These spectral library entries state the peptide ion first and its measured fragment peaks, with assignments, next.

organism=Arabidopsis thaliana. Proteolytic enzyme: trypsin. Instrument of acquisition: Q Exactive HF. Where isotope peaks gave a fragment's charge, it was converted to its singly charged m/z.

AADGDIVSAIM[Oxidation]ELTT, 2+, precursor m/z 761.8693
#1 115.087 / 186 a2
#2 120.066 / 243 y1
#3 120.081 / 326
#4 129.103 / 106
#5 136.076 / 290
#6 143.081 / 331 b2
#7 147.113 / 110
#8 159.076 / 103 internal SA
#9 175.120 / 184
#10 185.092 / 157
#11 187.144 / 116 internal LT-CO
#12 201.124 / 98
#13 203.102 / 578 y2-H2O
#14 215.139 / 207 internal LT
#15 221.113 / 999 y2
#16 258.108 / 258 b3
#17 261.126 / 193 internal IM[Oxidation]
#18 277.085 / 629 internal M[Oxidation]E
#19 286.140 / 192 internal GDI
#20 288.082 / 424 internal DGD
#21 298.177 / 106
#22 326.171 / 145
#23 332.164 / 110 internal AIM[Oxidation]
#24 357.175 / 105
#25 359.122 / 352 internal ADGD
#26 373.172 / 104
#27 390.169 / 648 internal IM[Oxidation]E
#28 401.163 / 189 internal DGDI
#29 402.245 / 152
#30 412.145 / 362 b5-H2O
#31 419.195 / 296 internal SAIM[Oxidation]
#32 430.156 / 876 b5
#33 444.212 / 124
#34 461.206 / 197 internal AIM[Oxidation]E
#35 472.201 / 390
#36 491.215 / 192 internal M[Oxidation]ELT
#37 498.219 / 103
#38 500.239 / 126
#39 503.253 / 137 internal IM[Oxidation]EL
#40 515.245 / 315 a6
#41 525.228 / 159 b6-H2O
#42 529.222 / 108
#43 530.228 / 147
#44 543.240 / 693 b6
#45 548.238 / 469
#46 571.276 / 132
#47 597.309 / 118
#48 614.309 / 118 a7
#49 642.309 / 509 b7
#50 647.307 / 217
#51 661.323 / 305
#52 683.300 / 116
#53 711.334 / 158 b8-H2O
#54 715.449 / 191
#55 729.340 / 165 b8
#56 782.370 / 222 b9-H2O
#57 800.378 / 263 b9
#58 828.536 / 105
#59 845.401 / 102
#60 861.444 / 103
#61 863.419 / 135 y8-H2O
#62 913.459 / 249 b10
#63 1060.493 / 161 b11
#64 1189.539 / 357 b12
Est. probability: 99%

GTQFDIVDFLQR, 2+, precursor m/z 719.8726
#1 101.071 / 200 imm. Q
#2 110.072 / 71
#3 120.081 / 380 imm. F
#4 129.066 / 42
#5 129.103 / 59
#6 131.082 / 36 a2
#7 133.061 / 67
#8 136.076 / 145
#9 141.066 / 194 b2-H2O
#10 143.082 / 36
#11 147.113 / 56
#12 158.092 / 54 y1-NH3
#13 159.077 / 51 b2
#14 159.092 / 52
#15 173.129 / 51
#16 175.119 / 160 y1
#17 183.113 / 36
#18 185.092 / 69
#19 185.165 / 35
#20 187.145 / 39
#21 201.124 / 67
#22 212.102 / 46 internal TQ-H2O
#23 215.139 / 38
#24 223.108 / 80
#25 230.112 / 37 internal TQ
#26 233.165 / 38
#27 235.145 / 41
#28 240.134 / 44
#29 242.151 / 46 internal LQ
#30 251.102 / 52
#31 269.125 / 217 b3-H2O
#32 287.135 / 104 b3
#33 303.177 / 65 y2
#34 322.138 / 36
#35 339.203 / 38
#36 347.202 / 52
#37 391.159 / 43 internal QFD
#38 416.263 / 48 y3
#39 459.222 / 49
#40 460.291 / 81
#41 563.335 / 204 y4
#42 620.380 / 45
#43 646.393 / 86
#44 678.358 / 284 y5
#45 740.319 / 54
#46 747.444 / 45
#47 777.426 / 433 y6
#48 835.400 / 52
#49 848.494 / 56
#50 853.402 / 114
#51 890.514 / 218 y7
#52 966.489 / 92
#53 1005.540 / 430 y8
#54 1016.514 / 39
#55 1045.409 / 93
#56 1091.467 / 42
#57 1094.550 / 133
#58 1149.591 / 42
#59 1152.605 / 376 y9
#60 1178.456 / 36
#61 1241.616 / 37
#62 1262.655 / 142 y10-H2O
#63 1420.724 / 66
#64 1438.738 / 999 precursor
Est. probability: 99%

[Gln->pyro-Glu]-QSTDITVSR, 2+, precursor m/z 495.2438
#1 70.066 / 102
#2 72.081 / 286 imm. V
#3 74.061 / 109 imm. T
#4 83.413 / 33
#5 84.045 / 34 a1
#6 84.081 / 112
#7 86.097 / 999 imm. L/I
#8 102.055 / 39
#9 104.053 / 39
#10 110.072 / 159
#11 120.081 / 194
#12 129.102 / 189
#13 130.086 / 62
#14 136.076 / 289
#15 141.102 / 37
#16 143.118 / 29
#17 147.112 / 104
#18 157.133 / 121
#19 169.134 / 75
#20 173.128 / 83
#21 175.119 / 161 y1
#22 185.128 / 118
#23 185.165 / 72
#24 187.144 / 39
#25 197.128 / 35
#26 199.181 / 101
#27 201.123 / 122
#28 213.159 / 33
#29 215.102 / 37
#30 215.139 / 50
#31 217.081 / 47
#32 219.149 / 75
#33 227.175 / 31
#34 233.132 / 262
#35 235.145 / 89
#36 261.125 / 47
#37 262.151 / 143 y2
#38 272.170 / 35
#39 304.161 / 30
#40 351.128 / 32
#41 361.220 / 115 y3
#42 397.134 / 55 b4-H2O
#43 415.144 / 163 b4
#44 426.750 / 107
#45 442.263 / 35
#46 443.268 / 45
#47 448.227 / 31
#48 462.268 / 539 y4
#49 505.234 / 30
#50 516.315 / 57
#51 575.351 / 75 y5
#52 611.287 / 75
#53 672.396 / 38
#54 682.327 / 31
#55 690.375 / 56 y6
#56 729.425 / 258
#57 733.399 / 40
#58 742.336 / 55
#59 763.374 / 43
#60 804.440 / 81
#61 875.484 / 88
#62 876.473 / 40
#63 971.340 / 49
#64 1033.479 / 61
Est. probability: 99%

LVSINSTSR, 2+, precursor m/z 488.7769
#1 70.066 / 46
#2 72.081 / 180 imm. V
#3 83.738 / 28
#4 84.081 / 78
#5 86.097 / 911 imm. L/I
#6 87.056 / 12 imm. N
#7 88.040 / 12
#8 102.055 / 12
#9 104.053 / 61
#10 110.072 / 44
#11 120.081 / 31
#12 129.102 / 131
#13 130.086 / 39
#14 132.077 / 12
#15 136.076 / 156
#16 143.118 / 16
#17 147.112 / 75
#18 158.093 / 17 y1-NH3
#19 169.133 / 365
#20 171.112 / 13
#21 173.128 / 123 internal SI-CO
#22 175.090 / 18
#23 175.119 / 96 y1
#24 185.165 / 920 a2
#25 187.107 / 15 internal VS
#26 197.128 / 15
#27 199.181 / 14
#28 201.124 / 77 internal SI
#29 203.085 / 33
#30 213.159 / 353 b2
#31 215.139 / 36
#32 217.137 / 543
#33 245.131 / 173
#34 249.159 / 40
#35 275.080 / 13
#36 282.181 / 64 b3-H2O
#37 300.191 / 72 b3
#38 316.170 / 13
#39 345.224 / 114
#40 367.168 / 15
#41 367.274 / 15
#42 450.228 / 52 y4
#43 460.250 / 12
#44 479.766 / 16 precursor-H2O++
#45 518.211 / 14
#46 530.176 / 13
#47 547.275 / 40
#48 564.273 / 290 y5
#49 585.707 / 12
#50 594.214 / 12
#51 631.360 / 16
#52 650.758 / 13
#53 661.327 / 93
#54 677.359 / 84 y6
#55 715.336 / 20
#56 732.363 / 492
#57 733.348 / 108
#58 746.377 / 17 y7-H2O
#59 747.360 / 34 y7-NH3
#60 764.389 / 999 y7
#61 863.417 / 160
#62 864.402 / 19
#63 911.599 / 134
#64 975.576 / 257
Est. probability: 99%